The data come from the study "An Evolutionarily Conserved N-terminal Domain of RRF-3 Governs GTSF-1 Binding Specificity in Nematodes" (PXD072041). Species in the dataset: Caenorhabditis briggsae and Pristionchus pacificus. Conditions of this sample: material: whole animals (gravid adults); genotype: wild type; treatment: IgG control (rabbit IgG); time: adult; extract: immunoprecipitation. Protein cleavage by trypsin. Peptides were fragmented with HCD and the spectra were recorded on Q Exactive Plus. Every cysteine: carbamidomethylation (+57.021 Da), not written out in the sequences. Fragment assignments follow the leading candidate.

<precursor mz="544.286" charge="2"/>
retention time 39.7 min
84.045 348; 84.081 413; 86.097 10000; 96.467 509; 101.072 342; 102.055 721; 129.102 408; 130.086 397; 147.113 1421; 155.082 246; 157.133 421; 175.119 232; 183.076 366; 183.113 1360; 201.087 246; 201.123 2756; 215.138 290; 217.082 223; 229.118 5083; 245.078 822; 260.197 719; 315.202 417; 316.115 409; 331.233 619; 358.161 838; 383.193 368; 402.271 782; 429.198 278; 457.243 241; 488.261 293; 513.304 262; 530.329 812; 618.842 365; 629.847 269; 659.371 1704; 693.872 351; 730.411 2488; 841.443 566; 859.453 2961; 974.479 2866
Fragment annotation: 147.113 is y1 | 260.197 is y2 | 331.233 is y3 | 402.271 is y4 | 530.329 is y5 | 659.371 is y6 | 730.411 is y7 | 859.453 is y8 | 974.479 is y9 | 229.118 is b2 | 358.161 is b3 | 429.198 is b4 | 129.102 is y1-H2O | 130.086 is y1-NH3 | 513.304 is y5-NH3 | 841.443 is y8-H2O | 201.123 is a2 | 183.076 is internal EA-H2O | 201.087 is internal EA | 217.082 is internal DE-CO | 245.078 is internal DE | 316.115 is internal DEA | 84.045 is imm. E-H2O | 84.081 is imm. K-NH3 | 86.097 is imm. L/I | 101.072 is imm. Q | 102.055 is imm. E
Leading candidate: LDEAEQAALK (prob. 99%)
Modifications: none; Protein's organism: Pristionchus pacificus; Order not fixed by the main ion series: none